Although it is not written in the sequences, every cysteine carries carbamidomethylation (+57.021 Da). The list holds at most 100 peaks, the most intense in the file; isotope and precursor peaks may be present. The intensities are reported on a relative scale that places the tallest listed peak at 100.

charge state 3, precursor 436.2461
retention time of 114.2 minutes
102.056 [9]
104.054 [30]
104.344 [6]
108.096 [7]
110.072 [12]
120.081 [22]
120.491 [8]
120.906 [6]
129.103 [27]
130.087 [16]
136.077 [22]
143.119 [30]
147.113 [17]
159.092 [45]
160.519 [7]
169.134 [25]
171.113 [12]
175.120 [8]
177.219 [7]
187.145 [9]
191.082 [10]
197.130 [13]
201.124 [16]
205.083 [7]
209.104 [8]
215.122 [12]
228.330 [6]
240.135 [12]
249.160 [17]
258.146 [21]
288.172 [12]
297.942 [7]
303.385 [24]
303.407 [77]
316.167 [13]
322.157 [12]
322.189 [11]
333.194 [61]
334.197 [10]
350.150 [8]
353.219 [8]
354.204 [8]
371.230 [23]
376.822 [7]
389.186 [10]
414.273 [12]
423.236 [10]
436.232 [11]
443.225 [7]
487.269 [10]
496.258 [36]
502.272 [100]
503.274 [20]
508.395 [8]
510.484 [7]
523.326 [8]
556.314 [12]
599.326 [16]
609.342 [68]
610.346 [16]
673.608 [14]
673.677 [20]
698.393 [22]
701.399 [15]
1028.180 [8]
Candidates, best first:
  KELMPVLYWK, probability 99%
PTMs: none; Intensity explained: 57%; Cleavages seen: 8 of 9; From protein: Sulfide:quinone oxidoreductase, mitochondrial (Sqor, Q9VZF6); Protein's organism: Drosophila melanogaster; Measured neutral mass: 1305.716 Da; Order not fixed by the main ion series: K1-E2
Matched peaks:
E immonium 102.06
M immonium 104.05
y1-H2O 129.10
y1-NH3 130.09
Y immonium 136.08
y1 147.11
W immonium 159.09
internal-PV-CO 169.13
internal-PV 197.13
b2-H2O 240.14
b2 258.15
y2-NH3 316.17
internal-YW-CO 322.16
y2 333.19
y2 13C 334.20
internal-YW 350.15
b3-H2O 353.22
b3-NH3 354.20
b3 371.23
y3 496.26
b4 502.27
b4 13C 503.27
b5 599.33
y4 609.34
y4 13C 610.35
b6 698.39

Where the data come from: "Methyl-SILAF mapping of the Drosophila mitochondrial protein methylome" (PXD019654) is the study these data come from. Species: Drosophila melanogaster. The proteins had been digested by trypsin. Fragmentation used: HCD.